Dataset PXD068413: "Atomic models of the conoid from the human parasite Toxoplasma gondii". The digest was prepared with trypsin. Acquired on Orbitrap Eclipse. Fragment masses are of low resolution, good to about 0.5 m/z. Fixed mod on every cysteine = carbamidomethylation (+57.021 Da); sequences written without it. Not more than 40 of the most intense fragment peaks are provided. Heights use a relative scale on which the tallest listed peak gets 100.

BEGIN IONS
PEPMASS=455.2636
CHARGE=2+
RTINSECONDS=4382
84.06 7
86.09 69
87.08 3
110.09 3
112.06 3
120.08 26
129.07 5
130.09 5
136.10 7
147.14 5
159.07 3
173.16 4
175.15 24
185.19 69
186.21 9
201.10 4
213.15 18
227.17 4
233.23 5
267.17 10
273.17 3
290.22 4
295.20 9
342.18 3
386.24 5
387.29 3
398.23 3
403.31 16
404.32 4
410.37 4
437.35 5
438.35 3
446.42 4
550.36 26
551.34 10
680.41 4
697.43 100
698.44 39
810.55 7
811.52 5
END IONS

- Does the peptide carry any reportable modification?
  Negative.

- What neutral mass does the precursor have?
  That works out to 908.513 Da: (m/z − 1.00728) × 2.

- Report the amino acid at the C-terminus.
  It is arginine (R).

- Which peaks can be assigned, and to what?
  L/I immonium = 86.09 | F immonium = 120.08 | y1 = 175.15 | a2 = 185.19 | b2 = 213.15 | y2-NH3 = 273.17 | y2 = 290.22 | b3-H2O = 342.18 | y3-NH3 = 386.24 | y3 = 403.31 | y3 isotope = 404.32 | precursor-H2O++ = 446.42 | y4 = 550.36 | y4 isotope = 551.34 | y5-NH3 = 680.41 | y5 = 697.43 | y5 isotope = 698.44 | y6 = 810.55 | y6 isotope = 811.52

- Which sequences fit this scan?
  VIFFLDR
Match probability: 0.99